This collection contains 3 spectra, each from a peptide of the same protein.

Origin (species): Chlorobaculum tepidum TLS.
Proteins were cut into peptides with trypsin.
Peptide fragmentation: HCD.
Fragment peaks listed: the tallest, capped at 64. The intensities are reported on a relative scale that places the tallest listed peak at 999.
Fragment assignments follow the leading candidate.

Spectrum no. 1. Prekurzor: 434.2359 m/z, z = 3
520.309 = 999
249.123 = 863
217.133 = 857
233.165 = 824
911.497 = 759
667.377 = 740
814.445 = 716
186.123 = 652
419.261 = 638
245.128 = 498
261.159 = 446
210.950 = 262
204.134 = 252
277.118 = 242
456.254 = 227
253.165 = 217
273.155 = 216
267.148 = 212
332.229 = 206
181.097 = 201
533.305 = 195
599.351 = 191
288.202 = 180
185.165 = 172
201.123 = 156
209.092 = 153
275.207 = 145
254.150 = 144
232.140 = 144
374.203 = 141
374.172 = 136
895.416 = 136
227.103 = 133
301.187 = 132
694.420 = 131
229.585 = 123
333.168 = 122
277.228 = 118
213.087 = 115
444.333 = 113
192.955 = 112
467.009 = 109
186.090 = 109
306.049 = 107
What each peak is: y2 275.207, y3 332.229, y4 419.261, y5 520.309, y6 667.377, y7 814.445, y8 911.497, y8(2+) 456.254, b2 261.159, a2 233.165, GK internal 186.123, EP-H2O internal 209.092, PF-CO internal 217.133, EP internal 227.103, PF internal 245.128, FT internal 249.123, SGK internal 273.155, FE internal 277.118, FEP internal 374.172, TSGK internal 374.203
Matches: {"IFEPFFTSGKK": 0.99}

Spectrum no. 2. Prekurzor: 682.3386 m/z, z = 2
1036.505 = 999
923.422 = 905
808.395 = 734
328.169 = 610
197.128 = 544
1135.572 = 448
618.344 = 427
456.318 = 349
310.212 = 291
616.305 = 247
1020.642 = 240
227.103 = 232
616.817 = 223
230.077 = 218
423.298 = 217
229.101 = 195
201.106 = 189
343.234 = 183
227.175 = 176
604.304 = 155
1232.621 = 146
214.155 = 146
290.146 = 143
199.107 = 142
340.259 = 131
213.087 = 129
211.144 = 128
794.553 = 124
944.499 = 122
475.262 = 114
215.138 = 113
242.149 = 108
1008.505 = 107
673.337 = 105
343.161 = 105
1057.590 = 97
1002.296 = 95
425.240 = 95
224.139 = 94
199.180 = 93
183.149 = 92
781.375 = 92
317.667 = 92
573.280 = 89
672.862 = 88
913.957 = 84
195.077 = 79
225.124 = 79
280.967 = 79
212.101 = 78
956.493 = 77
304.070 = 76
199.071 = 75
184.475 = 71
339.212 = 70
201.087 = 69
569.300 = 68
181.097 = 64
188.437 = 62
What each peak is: y4 475.262, y5 604.304, y7 808.395, y8 923.422, y9 1036.505, y10 1135.572, y11 1232.621, y11(2+) 616.817, b2 229.101, b3 328.169, a2 201.106, parent-H2O(2+) 673.337, PV internal 197.128, PVL internal 310.212, PVLD internal 425.240
Matches: {"MPVLDGFETAQR": 0.99}

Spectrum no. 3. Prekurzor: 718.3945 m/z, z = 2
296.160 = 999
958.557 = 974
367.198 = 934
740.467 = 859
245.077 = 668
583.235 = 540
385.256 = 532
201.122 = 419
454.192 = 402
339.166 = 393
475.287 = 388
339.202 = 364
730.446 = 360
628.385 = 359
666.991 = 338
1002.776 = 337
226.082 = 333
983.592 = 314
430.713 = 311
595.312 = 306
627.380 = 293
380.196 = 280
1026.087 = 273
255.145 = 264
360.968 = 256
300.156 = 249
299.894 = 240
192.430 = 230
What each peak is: y3 385.256, y5 627.380, y6 740.467, b2 226.082, b3 339.166, b4 454.192, b5 583.235, y2-NH3 255.145
Matches: {"[-17.0265]-QNLDEILLELPR": 0.99}

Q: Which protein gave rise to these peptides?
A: histidine kinase (CT1358, Q8KCQ5).

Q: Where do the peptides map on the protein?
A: QNLDEILLELPR (196-207), IFEPFFTSGKK (357-367), MPVLDGFETAQR (609-620).

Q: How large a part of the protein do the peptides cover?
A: That is 35 of 681 residues, so 5%.